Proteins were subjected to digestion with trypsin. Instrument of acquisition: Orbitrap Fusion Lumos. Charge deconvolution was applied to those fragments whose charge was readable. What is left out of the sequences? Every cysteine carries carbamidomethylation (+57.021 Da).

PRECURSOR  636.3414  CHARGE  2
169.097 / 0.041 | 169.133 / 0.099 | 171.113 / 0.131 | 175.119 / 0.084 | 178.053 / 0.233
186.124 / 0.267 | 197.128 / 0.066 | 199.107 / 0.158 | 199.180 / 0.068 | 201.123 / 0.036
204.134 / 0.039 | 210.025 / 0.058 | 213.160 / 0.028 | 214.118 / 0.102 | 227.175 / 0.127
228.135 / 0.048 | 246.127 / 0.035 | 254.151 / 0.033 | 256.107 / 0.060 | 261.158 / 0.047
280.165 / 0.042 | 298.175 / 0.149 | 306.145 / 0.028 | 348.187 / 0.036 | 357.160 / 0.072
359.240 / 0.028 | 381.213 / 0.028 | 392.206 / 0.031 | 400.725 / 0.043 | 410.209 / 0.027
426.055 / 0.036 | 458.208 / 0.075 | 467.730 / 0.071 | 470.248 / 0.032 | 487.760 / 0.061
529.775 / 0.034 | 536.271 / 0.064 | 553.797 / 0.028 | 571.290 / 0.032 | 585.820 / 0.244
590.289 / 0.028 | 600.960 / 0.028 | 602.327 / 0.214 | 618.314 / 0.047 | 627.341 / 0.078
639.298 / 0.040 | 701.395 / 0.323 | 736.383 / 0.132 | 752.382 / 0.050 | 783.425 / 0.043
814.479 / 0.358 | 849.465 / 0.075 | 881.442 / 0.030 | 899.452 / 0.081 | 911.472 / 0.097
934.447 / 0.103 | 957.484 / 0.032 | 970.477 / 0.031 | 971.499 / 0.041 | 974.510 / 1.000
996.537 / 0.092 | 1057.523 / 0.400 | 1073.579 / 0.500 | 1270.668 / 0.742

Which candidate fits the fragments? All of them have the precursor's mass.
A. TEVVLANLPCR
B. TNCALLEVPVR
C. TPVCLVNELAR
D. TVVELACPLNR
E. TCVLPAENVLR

Answer: C, TPVCLVNELAR. Compare the matched b and y ions: 2 for A, 2 for B, 13 for C, 3 for D and 4 for E.

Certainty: confident
Peak labels: 974.510 -> y8, 1073.579 -> y9, 814.479 -> y7, 701.395 -> y6, 186.124 -> int. VN-CO, 585.820 -> y10++, 602.327 -> y5, 199.107 -> b2, 298.175 -> b3, 171.113 -> a2, 214.118 -> int. VN, 169.133 -> int. PV-CO, 175.119 -> y1, 627.341 -> parent-H2O++, 458.208 -> b4, 357.160 -> int. PVC, 197.128 -> int. PV, 487.760 -> y8++, 280.165 -> b3-H2O, 571.290 -> b5, 957.484 -> y8-NH3, 359.240 -> y3, 213.160 -> int. LV